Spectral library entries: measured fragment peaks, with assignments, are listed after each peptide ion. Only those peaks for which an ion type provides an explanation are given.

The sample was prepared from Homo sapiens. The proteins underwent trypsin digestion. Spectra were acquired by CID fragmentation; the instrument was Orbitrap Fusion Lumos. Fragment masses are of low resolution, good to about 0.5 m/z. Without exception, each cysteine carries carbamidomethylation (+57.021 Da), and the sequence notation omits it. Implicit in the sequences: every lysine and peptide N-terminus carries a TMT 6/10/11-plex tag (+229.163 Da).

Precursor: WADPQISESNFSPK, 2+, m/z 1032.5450
376.25/26 = y1
388.16/16 = a1
416.17/61 = b1
473.23/146 = y2
474.12/12 = y2 iso1
487.20/58 = b2
560.28/50 = y3
602.19/845 = b3
603.20/68 = b3 iso1
707.31/34 = y4
821.35/25 = y5
827.32/41 = b5
908.37/78 = y6
940.31/66 = b6
941.26/17 = b6 iso1
1023.55/47 = precursor-18^2+
1124.39/106 = y8
1125.37/19 = y8 iso1
1156.45/52 = b8
1157.42/11 = b8 iso1
1237.51/32 = y9
1243.53/18 = b9
1357.54/22 = b10
1358.57/10 = b10 iso1
1444.54/31 = y11-18
1445.57/42 = y11-17
1446.56/12 = y11-17 iso1
1462.60/999 = y11
1463.54/278 = y11 iso1
1504.56/57 = b11
1505.48/22 = b11 iso1
1573.54/33 = b12-18
1577.66/62 = y12
1578.61/14 = y12 iso1
1591.58/110 = b12
1592.45/33 = b12 iso1
1648.60/54 = y13
1649.62/20 = y13 iso1
Probability correct: 99%